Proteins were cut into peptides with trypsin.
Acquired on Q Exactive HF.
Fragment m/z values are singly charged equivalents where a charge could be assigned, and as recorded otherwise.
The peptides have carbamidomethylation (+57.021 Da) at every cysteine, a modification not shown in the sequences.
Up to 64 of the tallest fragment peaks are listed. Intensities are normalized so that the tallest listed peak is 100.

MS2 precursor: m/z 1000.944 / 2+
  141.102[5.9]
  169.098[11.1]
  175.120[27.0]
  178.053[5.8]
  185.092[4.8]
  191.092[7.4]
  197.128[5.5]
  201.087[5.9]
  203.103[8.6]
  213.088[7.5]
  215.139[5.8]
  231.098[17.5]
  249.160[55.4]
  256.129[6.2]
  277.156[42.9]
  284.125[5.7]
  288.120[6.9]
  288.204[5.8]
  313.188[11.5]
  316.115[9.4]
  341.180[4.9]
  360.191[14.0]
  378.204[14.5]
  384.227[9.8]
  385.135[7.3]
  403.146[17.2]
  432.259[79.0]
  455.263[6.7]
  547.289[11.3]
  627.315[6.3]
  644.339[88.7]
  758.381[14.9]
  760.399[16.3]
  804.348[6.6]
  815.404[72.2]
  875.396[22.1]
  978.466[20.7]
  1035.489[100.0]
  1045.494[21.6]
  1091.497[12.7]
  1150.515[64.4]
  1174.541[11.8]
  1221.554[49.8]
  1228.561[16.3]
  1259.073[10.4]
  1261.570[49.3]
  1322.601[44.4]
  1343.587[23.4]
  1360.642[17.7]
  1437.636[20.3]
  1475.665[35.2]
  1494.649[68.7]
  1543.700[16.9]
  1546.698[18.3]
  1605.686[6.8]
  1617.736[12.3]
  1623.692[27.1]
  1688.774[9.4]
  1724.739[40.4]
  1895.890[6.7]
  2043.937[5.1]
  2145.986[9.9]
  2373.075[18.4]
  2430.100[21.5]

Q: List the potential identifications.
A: YLTEGDTADGYGNPN(deam)GSLR, very strong

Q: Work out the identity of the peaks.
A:
| m/z | ion |
|---|---|
| 1035.489 | y10+ |
| 644.339 | y6+ |
| 432.259 | y4+ |
| 815.404 | y8+ |
| 1494.649 | y15+ |
| 1150.515 | y11+ |
| 249.160 | a2+ |
| 1221.554 | y12+ |
| 1322.601 | y13+ |
| 277.156 | b2+ |
| 1724.739 | y17+ |
| 1623.692 | y16+ |
| 175.120 | y1+ |
| 978.466 | y9+ |
| 1437.636 | y14+ |
| 231.098 | int(TE) |
| 403.146 | int(TEGD) |
| 758.381 | y7+ |
| 378.204 | b3+ |
| 360.191 | b3-H2O+ |
| 547.289 | y5+ |
| 203.103 | int(TE-CO) |
| 213.088 | int(PN(deam)) |
| 288.120 | int(TEG) |
| 1605.686 | y16-H2O+ |
| 627.315 | y6-NH3+ |
| 288.204 | y2+ |
| 215.139 | int(LT) |
| 197.128 | int(LT-H2O) |
| 185.092 | int(PN(deam)-CO) |

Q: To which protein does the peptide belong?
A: Phosphoribosylformylglycinamidine synthase subunit PurQ (purQ, A0ABY3Z311), residues 168 to 186.

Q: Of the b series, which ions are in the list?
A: b2 and b3.

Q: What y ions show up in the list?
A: y1, y2, y4, y5, y6, y7, y8, y9, y10, y11, y12, y13, y14, y15, y16 and y17.

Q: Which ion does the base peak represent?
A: m/z: 1035.489 | Ion: y10+ | Description: the last 10 residues (GYGNPNGSLR), charge 1+